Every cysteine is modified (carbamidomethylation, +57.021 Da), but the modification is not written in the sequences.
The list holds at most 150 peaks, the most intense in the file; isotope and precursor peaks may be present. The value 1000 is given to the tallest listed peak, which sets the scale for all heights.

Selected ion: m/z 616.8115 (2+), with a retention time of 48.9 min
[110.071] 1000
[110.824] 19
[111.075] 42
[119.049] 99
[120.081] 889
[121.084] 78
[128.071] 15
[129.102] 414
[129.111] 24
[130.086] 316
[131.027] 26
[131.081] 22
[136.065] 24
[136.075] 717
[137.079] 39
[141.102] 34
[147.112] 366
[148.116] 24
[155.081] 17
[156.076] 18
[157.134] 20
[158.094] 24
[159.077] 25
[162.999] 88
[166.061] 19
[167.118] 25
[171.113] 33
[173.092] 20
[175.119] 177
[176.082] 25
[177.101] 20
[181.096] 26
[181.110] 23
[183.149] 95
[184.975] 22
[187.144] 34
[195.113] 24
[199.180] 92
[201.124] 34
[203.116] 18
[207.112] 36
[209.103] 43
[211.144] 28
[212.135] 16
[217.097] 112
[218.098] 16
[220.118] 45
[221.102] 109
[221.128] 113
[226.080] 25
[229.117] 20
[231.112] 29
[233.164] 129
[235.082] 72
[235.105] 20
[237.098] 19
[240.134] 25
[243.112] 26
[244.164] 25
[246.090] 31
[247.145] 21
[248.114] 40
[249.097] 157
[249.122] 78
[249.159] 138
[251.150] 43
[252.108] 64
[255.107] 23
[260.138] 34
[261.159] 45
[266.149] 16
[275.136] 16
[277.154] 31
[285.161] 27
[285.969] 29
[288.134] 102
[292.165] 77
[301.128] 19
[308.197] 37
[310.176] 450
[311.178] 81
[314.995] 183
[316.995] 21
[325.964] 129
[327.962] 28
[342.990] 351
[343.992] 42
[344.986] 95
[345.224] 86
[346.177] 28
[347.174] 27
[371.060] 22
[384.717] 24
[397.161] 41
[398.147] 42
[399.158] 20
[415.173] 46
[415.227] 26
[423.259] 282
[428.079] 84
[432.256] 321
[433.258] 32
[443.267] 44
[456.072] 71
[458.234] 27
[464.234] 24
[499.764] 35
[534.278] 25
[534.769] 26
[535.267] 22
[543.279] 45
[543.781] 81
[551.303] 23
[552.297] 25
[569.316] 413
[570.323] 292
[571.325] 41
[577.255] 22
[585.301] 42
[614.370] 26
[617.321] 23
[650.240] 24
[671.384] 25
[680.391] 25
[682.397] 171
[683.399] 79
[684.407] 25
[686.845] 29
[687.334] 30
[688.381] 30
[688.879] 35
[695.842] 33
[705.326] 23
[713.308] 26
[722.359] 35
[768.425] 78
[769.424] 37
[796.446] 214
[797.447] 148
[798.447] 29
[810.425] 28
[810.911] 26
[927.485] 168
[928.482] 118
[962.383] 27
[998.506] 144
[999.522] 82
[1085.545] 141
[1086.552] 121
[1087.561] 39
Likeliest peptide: FSAMNLHSGLR
Estimated probability: 99%
Competing matches: none close
Mods: none | Chemical formula: C53H85N17O15S | Theoretical neutral mass: 1231.6132 Da | Bond coverage: 9 of 10 | Neutral mass: 1231.608 Da | Stretches of unproven order: G9-L10
Interpreted peaks:
m/z 175.119: y1
m/z 345.224: y3
m/z 432.256: y4
m/z 569.316: y5
m/z 285.161: y5(2+)
m/z 682.397: y6
m/z 796.446: y7
m/z 927.485: y8
m/z 499.764: y9(2+)
m/z 1085.545: y10
m/z 543.279: y10(2+)
m/z 235.105: b2
m/z 158.094: y1-NH3
m/z 415.227: y4-NH3
m/z 551.303: y5-H2O
m/z 534.278: y10-H2O(2+)
m/z 534.769: y10-NH3(2+)
m/z 217.097: b2-H2O
m/z 288.134: b3-H2O
m/z 207.112: a2
m/z 110.071: imm H
m/z 120.081: imm F
m/z 111.075: imm H isotope
m/z 121.084: imm F isotope
m/z 218.098: b2-H2O isotope
m/z 433.258: y4 isotope
m/z 535.267: y10-NH3(2+) isotope
m/z 570.323: y5 isotope
m/z 571.325: y5 2nd isotope
m/z 683.399: y6 isotope
m/z 684.407: y6 2nd isotope
m/z 797.447: y7 isotope
m/z 798.447: y7 2nd isotope
m/z 928.482: y8 isotope
m/z 1086.552: y10 isotope
m/z 1087.561: y10 2nd isotope

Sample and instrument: Sample: Homo sapiens. Fragmentation: HCD.